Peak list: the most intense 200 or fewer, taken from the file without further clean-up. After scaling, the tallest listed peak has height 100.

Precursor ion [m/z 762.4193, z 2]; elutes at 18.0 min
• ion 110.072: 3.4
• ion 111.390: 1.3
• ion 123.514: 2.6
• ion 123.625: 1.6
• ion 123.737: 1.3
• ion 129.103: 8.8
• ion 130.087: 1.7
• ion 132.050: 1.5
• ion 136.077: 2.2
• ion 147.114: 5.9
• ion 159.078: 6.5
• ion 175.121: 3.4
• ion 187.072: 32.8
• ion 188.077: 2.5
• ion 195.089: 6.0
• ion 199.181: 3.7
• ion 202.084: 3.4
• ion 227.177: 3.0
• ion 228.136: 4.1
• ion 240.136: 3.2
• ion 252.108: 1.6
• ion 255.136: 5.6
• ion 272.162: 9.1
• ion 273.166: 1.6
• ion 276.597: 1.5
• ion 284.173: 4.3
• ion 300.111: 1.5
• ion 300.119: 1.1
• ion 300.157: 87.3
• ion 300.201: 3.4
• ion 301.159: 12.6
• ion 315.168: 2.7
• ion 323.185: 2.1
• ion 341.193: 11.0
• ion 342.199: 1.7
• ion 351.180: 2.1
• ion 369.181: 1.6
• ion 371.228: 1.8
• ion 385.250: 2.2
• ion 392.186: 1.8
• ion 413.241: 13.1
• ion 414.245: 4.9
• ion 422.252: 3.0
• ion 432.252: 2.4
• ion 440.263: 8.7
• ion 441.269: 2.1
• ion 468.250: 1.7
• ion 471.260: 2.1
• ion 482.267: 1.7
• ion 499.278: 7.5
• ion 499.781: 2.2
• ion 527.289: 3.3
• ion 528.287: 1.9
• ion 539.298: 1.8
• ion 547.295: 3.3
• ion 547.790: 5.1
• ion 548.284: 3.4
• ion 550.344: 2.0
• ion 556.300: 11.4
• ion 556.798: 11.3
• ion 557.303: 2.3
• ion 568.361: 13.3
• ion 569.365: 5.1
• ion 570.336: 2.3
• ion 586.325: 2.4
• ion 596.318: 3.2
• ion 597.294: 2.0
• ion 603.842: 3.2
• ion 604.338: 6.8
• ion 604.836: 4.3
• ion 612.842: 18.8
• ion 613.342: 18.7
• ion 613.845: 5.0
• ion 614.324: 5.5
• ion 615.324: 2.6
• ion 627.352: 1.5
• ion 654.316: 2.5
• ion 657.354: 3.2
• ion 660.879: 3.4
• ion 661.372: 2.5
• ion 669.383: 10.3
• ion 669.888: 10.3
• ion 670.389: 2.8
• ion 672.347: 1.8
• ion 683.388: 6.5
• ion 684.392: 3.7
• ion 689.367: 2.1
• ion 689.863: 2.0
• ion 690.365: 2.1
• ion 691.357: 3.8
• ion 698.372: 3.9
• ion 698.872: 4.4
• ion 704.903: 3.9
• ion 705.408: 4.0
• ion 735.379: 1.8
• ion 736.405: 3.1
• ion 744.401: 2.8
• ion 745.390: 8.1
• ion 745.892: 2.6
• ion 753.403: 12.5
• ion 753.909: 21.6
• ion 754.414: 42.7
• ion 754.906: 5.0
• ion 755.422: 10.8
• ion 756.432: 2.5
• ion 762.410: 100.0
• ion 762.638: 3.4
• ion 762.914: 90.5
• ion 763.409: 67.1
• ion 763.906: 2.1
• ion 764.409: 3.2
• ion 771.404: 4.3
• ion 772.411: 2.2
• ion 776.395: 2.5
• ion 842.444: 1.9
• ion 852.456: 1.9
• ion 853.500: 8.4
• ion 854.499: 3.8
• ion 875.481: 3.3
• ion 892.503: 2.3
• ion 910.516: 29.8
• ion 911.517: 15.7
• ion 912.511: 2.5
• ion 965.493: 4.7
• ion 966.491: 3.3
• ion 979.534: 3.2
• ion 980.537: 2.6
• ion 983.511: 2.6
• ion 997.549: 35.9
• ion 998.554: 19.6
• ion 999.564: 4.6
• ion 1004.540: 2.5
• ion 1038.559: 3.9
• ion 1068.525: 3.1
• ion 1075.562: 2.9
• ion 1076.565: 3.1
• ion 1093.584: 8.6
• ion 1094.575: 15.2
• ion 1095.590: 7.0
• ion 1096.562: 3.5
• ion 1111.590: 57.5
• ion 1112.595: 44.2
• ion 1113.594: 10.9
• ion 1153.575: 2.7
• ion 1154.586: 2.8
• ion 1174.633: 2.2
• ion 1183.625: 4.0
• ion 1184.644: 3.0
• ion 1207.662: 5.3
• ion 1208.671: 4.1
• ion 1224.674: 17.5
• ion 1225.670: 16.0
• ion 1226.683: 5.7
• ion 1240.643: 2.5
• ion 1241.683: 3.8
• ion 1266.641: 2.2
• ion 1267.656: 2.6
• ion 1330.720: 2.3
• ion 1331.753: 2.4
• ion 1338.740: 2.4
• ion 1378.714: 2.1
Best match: DALLNSGVADKVGHK
How sure: 99%
Modified residues: none
Intensity explained: 60%
Backbone bonds with an ion: 13 of 14
Species: Acididesulfobacillus acetoxydans
Order taken from the database: V8-A9
Identified fragments:
ion	m/z
imm(H)	110.072
y1-H2O	129.103
y1-NH3	130.087
y1	147.114
a2	159.078
b2	187.072
b2+i	188.077
int(GH)	195.089
int(LL-CO)	199.181
int(NS)	202.084
int(LL)	227.177
int(LN)	228.136
a3	272.162
a3+i	273.166
y2	284.173
b3	300.157
b3+i	301.159
int(LNS)	315.168
y3-H2O	323.185
y3	341.193
y3+i	342.199
b4	413.241
b4+i	414.245
y4-H2O	422.252
y4	440.263
y4+i	441.269
y10^2	499.278
y10^2+i	499.781
b5	527.289
y11-H2O^2	547.295
y11-NH3^2	547.790
y11^2	556.300
y11^2+i	556.798
y11^2+2i	557.303
y5	568.361
y5+i	569.365
a6	586.325
b6-NH3	597.294
y12-H2O^2	603.842
y12^2	612.842
y12^2+i	613.342
y12^2+2i	613.845
b6	614.324
b6+i	615.324
b7-NH3	654.316
y13-NH3^2	660.879
y13^2	669.383
y13^2+i	669.888
y13^2+2i	670.389
y6	683.388
y6+i	684.392
b14^2	689.367
b14^2+i	689.863
b14^2+2i	690.365
y14^2	704.903
y14^2+i	705.408
y7-H2O	736.405
prec-H2O^2	753.403
prec-NH3^2	753.909
y8	853.500
y8+i	854.499
y9-H2O	892.503
y9	910.516
y9+i	911.517
y10-H2O	979.534
y10-H2O+i	980.537
y10	997.549
y10+i	998.554
y10+2i	999.564
y11-H2O	1093.584
y11-NH3	1094.575
y11	1111.590
y11+i	1112.595
y11+2i	1113.594
b12	1183.625
y12-NH3	1207.662
y12-NH3+i	1208.671
y12	1224.674
y12+i	1225.670
y12+2i	1226.683

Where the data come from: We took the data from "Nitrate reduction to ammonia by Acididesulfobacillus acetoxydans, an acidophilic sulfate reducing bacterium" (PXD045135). Material from Acididesulfobacillus acetoxydans was analysed. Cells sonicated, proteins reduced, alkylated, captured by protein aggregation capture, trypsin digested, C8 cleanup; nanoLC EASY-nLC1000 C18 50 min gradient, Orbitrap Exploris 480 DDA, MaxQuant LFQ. Recorded for this sample: strain: DSM 29876; material: cells; medium: anoxic basal medium with glycerol and yeast extract; time: mid-exponential phase; treatment: nitrate as electron acceptor (20 mM nitrate). Peptides were generated by digestion with trypsin. Instrument used: Orbitrap Exploris 480. Fragmentation used: HCD.